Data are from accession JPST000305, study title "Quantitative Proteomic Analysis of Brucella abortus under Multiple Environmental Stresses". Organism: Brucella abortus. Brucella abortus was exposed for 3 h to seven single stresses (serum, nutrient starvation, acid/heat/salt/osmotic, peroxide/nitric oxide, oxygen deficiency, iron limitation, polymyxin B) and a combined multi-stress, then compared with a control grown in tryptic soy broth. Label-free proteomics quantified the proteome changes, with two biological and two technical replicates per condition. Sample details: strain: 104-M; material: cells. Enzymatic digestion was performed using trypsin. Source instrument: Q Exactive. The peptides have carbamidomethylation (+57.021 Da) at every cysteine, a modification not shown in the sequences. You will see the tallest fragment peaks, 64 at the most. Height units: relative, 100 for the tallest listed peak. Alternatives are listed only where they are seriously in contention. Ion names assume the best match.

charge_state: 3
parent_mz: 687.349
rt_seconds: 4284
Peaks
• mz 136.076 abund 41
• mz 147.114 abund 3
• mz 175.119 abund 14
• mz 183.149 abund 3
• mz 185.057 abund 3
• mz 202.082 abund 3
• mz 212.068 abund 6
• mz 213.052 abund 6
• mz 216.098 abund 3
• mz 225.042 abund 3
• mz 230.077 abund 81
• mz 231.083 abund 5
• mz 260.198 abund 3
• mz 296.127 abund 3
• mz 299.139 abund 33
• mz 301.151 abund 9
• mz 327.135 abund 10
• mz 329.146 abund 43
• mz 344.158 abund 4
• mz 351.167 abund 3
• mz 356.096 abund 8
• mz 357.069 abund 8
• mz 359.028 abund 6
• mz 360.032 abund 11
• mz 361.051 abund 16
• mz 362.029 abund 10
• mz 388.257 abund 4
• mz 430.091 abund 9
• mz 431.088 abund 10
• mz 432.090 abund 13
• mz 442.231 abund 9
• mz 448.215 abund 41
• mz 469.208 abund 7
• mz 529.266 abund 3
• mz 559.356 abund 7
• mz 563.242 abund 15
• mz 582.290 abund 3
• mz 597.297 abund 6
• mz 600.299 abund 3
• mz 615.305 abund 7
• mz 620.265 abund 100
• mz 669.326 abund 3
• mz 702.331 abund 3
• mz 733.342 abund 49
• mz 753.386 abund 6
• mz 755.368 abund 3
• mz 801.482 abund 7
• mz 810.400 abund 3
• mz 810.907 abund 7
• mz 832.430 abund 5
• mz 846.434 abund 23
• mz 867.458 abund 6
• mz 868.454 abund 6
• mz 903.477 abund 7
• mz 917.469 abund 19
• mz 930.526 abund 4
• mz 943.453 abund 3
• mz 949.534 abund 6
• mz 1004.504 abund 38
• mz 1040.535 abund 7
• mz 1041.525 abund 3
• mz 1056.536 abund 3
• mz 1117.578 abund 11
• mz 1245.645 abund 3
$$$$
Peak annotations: y1 +R (175.12); y4 +SGE (448.22); y5 +D (563.24); y6 +G (620.27); y7 +L (733.34); y8 +L (846.43); y9 +A (917.47); y10 +S (1004.50); y11 +L (1117.58); y12 +Q (1245.65); b2 +DN (230.08); b3 +V (329.15); b4 +L (442.23); b5 +S (529.27); b6 +A (600.30); b9 +SQQ (943.45); b10 +L (1056.54); y3-NH3 (344.16); y4-NH3++ (216.10); b2-H2O (212.07); b2-NH3 (213.05); b6-H2O (582.29); b7-H2O (669.33); a2 (202.08); a3 (301.15)
First choice: DNVLSASQQLSALLGDSGER
Certainty: firm
Runners-up: n/a
Modified residues: none
Chemical formula: C84H142N26O34
Monoisotopic mass: 2059.0182 Da
Matched intensity: 62%
Backbone bonds with an ion: 15 of 19
Protein match: Kinesin (BruAb1_1029, Q57DA5)
Residues: 366-385
Species: Brucella abortus